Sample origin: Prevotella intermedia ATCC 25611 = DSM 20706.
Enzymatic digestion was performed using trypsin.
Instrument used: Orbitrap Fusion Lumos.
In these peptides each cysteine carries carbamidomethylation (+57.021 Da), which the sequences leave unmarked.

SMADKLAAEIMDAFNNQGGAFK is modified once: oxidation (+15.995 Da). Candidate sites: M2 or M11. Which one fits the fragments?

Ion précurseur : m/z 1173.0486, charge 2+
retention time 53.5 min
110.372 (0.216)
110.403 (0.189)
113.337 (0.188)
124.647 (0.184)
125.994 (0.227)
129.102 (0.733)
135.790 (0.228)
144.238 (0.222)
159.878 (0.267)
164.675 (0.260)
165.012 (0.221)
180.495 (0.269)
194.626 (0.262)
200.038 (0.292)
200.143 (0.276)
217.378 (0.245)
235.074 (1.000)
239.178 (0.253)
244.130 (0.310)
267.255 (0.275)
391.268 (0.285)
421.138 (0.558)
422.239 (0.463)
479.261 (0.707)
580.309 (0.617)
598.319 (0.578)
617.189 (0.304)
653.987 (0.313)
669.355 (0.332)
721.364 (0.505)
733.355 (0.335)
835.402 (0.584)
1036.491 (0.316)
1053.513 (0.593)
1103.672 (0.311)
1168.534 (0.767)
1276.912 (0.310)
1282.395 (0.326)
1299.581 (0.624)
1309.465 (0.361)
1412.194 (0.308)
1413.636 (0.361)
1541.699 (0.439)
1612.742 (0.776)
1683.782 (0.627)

Fits M2, not M11: b2 at 235.074, y15 at 1612.742 and y16 at 1683.782. Position of the modification: M2. Written out: SM[Oxidation]ADKLAAEIMDAFNNQGGAFK.

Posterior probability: 99%
Identified fragments: 235.074: b2; 1612.742: y15; 1168.534: y11; 129.102: y1-H2O; 479.261: y5; 1683.782: y16; 1299.581: y12; 1053.513: y10; 835.402: y8; 598.319: b6-CH4SO; 421.138: b4; 721.364: y7; 422.239: y4; 1541.699: y14; 733.355: b7; 669.355: b7-CH4SO; 1036.491: y10-NH3; 244.130: int DK